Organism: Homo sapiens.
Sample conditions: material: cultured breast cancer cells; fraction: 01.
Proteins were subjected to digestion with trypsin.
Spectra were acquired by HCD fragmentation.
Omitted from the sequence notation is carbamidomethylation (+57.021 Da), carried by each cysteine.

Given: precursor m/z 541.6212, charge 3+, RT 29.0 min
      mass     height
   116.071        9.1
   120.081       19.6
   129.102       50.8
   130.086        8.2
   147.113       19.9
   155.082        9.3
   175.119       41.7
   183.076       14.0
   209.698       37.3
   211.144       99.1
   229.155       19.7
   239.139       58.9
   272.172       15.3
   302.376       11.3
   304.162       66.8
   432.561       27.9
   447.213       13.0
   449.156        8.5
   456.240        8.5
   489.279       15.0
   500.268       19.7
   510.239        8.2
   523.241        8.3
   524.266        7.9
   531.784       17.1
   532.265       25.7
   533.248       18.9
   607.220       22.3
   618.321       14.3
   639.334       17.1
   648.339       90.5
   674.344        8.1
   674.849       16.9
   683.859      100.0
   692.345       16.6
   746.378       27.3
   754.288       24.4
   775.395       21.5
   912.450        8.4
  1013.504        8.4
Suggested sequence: [+42.0106]-TIAPGKTHTAAIDER
Confidence: very strong
Modified residues: acetylation on the N-terminus
Elemental formula: C69H115N21O24
Calculated monoisotopic mass: 1621.8424 Da
Mass error: -0.4 ppm
Share of listed intensity explained: 50%
Bond coverage: 8 of 14
Organism: Homo sapiens
Stretches of unproven order: T1-I2, P4-K6, A10-D13
Ions assigned:
y13^2 683.859
y12^2 648.339
y2 304.162
b2-H2O 239.139
y1 175.119
y12^3 432.561
y7 775.395
a2 229.155
y12-H2O^2 639.334
y13-H2O^2 674.849
internal-PG 155.082
a1 116.071
y13^3 456.240
y9 1013.504
y8 912.450
y6 674.344